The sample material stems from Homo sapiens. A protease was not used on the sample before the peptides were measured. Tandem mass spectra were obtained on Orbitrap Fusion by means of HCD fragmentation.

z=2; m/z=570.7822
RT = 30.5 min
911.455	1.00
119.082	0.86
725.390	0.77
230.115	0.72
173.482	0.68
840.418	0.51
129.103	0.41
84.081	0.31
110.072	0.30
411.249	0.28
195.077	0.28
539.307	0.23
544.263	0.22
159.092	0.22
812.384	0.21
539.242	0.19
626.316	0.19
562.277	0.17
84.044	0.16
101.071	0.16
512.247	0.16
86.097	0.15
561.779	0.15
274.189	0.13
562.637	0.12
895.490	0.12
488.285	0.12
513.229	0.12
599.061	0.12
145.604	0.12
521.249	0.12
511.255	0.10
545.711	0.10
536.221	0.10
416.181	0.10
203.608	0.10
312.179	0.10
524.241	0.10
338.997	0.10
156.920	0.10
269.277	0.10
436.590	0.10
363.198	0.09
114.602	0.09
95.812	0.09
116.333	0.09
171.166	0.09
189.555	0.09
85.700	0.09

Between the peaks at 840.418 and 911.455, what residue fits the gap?
Here the gap is 71.037, a match for alanine (A) with its residue mass of 71.037.

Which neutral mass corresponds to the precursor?
(m/z − 1.00728) × 2 = 1139.550 Da.

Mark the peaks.
274.189 is y2, 411.249 is y3, 539.307 is y4, 725.390 is y5, 363.198 is y5^2, 840.418 is y6, 911.455 is y7, 230.115 is b2, 416.181 is b4, 512.247 is b8^2, 511.255 is y8-H2O^2, 561.779 is precursor-H2O^2, 562.277 is precursor-NH3^2, 84.044 is immonium Q-NH3, 101.071 is immonium Q, 110.072 is immonium H, 159.092 is immonium W

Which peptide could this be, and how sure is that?
TQADWQHRV, 0.99